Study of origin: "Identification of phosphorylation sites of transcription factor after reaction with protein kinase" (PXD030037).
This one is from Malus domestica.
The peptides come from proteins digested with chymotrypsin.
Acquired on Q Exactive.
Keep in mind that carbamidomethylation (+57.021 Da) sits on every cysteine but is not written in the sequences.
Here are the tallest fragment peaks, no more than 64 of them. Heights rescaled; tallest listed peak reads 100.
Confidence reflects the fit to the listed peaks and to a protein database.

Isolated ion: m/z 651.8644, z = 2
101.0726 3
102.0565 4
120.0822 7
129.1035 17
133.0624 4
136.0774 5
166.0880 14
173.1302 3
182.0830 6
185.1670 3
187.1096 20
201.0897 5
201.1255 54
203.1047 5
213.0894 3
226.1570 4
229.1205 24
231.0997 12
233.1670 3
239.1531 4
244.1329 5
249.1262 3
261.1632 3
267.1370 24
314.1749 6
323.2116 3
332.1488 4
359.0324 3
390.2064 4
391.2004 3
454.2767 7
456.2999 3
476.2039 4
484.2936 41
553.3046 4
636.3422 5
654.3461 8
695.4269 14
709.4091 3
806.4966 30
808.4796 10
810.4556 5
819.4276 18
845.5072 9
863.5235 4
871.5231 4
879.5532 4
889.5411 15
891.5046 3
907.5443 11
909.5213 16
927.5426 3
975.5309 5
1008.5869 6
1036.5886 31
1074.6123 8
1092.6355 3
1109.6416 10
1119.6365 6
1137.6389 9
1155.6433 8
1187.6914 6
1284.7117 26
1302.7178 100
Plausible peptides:
1) DIVRPPKTETF (99%)
Calculated monoisotopic mass: 1301.6980 Da; Share of listed intensity explained: 68%; Bonds covered: 8 of 10; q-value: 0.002; Species: Malus domestica; Cleavage: one end was not made by the enzyme; Stretches of unproven order: P5-K7
Assignments:
102.0565	imm E
120.0822	imm F
166.0880	y_1
201.1255	a_2
203.1047	int TE-CO
213.0894	int TE-H2O
226.1570	int PK
229.1205	b_2
231.0997	int TE
249.1262	y_2-H2O
267.1370	y_2
323.2116	int PPK
332.1488	int TET
454.2767	b_8²⁺
456.2999	a_4
484.2936	b_4
553.3046	int PPKTE
806.4966	b_7
819.4276	y_7
879.5532	a_8
889.5411	b_8-H2O
907.5443	b_8
975.5309	y_8
1036.5886	b_9
1074.6123	y_9
1109.6416	a_10
1119.6365	b_10-H2O
1137.6389	b_10
1187.6914	y_10
1302.7178	p